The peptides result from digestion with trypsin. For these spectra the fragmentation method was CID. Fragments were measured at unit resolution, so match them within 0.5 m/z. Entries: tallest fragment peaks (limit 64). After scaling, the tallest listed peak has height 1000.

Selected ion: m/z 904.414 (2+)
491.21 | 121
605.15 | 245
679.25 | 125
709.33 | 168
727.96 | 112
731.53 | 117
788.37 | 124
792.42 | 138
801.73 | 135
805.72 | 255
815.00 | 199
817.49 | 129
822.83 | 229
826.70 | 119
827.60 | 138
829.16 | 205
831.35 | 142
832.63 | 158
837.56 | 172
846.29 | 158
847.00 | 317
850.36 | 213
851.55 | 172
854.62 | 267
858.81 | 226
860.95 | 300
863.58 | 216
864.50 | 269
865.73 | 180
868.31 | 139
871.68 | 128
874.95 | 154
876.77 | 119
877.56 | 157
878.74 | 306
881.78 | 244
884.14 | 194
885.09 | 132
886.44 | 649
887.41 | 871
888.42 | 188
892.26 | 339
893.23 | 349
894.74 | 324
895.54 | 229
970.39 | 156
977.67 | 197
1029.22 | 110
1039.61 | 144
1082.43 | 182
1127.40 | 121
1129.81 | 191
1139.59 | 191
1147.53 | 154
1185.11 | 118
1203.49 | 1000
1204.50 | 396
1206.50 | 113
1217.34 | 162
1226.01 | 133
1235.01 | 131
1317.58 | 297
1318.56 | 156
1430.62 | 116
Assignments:
679.25 → y5
792.42 → y6
863.58 → y7
1203.49 → y10
1317.58 → y11
1430.62 → y12
491.21 → b4
605.15 → b5
831.35 → b7
1204.50 → y10 isotope
1318.56 → y11 isotope
Peptide matches: {"TM[Oxidation]EINPENAIM[Oxidation]DELR": "98%"}
PTMs: oxidation on M2 and oxidation on M11 | Molecular formula: C73H122N20O29S2 | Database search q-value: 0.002 | Residues the ladder does not order: T1-E3, P6-E7, M11-R15